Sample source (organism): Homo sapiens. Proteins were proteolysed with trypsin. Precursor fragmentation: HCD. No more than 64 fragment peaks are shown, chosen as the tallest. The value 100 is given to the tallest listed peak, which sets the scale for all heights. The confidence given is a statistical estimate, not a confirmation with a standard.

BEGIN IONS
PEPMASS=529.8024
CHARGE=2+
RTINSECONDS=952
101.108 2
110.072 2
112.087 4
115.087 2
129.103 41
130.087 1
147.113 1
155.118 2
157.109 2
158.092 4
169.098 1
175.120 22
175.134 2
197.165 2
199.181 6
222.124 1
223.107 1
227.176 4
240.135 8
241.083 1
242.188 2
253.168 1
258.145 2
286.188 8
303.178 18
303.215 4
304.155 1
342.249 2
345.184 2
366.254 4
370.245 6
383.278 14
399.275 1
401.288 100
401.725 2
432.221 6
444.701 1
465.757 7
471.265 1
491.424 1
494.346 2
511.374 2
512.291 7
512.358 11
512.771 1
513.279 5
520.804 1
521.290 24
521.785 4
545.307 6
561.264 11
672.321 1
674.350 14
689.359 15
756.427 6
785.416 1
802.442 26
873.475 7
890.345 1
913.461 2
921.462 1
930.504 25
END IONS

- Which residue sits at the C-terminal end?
  R, that is, arginine.

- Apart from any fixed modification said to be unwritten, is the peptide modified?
  No reportable modification.

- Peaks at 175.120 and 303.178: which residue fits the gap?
  The peaks are 128.058 apart, matching glutamine (Q) with residue mass 128.059.

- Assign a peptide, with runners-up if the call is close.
  KGALKEEQR
Confidence: high, 99%
Also possible: none found

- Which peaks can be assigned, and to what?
  a1 101.11, imm. R-NH3 112.09, y1-H2O 157.11, y1-NH3 158.09, b2-NH3 169.10, y1 175.12, b3-NH3 240.14, int. LK 242.19, int. KE 258.15, y2 303.18, a4 342.25, y5^2+ 345.18, b4 370.25, y6^2+ 401.73, y3 432.22, y8^2+ 465.76, p-NH3^2+ 521.29, y4 561.26, y5 689.36, b7 756.43, y6-NH3 785.42, y6 802.44, y7 873.48, y8 930.50